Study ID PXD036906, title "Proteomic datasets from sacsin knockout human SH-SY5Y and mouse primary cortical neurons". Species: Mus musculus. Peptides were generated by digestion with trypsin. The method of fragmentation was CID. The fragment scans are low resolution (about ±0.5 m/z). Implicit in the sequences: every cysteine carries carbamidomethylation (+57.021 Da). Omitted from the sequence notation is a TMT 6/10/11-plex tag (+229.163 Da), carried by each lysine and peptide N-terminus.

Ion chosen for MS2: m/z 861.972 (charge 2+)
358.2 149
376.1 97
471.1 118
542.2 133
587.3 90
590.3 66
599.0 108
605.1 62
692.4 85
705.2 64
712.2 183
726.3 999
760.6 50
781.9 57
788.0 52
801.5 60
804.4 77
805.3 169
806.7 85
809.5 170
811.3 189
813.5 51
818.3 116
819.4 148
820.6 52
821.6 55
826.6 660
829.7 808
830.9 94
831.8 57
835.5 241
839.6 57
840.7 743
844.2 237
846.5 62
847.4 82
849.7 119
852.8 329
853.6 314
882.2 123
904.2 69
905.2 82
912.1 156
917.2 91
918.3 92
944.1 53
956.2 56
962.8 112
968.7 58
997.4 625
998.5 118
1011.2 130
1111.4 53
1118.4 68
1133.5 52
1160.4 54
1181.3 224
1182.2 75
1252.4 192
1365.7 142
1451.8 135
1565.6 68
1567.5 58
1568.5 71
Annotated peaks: y5 = 726.3; y7 = 912.1; y8 = 1011.2; y10 = 1181.3; y11 = 1252.4; y12 = 1365.7; b1 = 358.2; b2 = 471.1; b3 = 542.2; b4 = 599.0; b5 = 712.2; b6 = 811.3; b7 = 882.2; b8 = 997.4; b9 = 1160.4; precursor-H2O(2+) = 852.8; b8 iso1 = 998.5; y10 iso1 = 1182.2
ID: QLAGLVADYYQPR (prob. 99%)
Modified residues: only the fixed ones
Formula: C76[13C]4H124N19[15N]O22
Monoisotopic mass: 1721.9304 Da
Intensity explained: 40%
Measured neutral mass: 1721.929 Da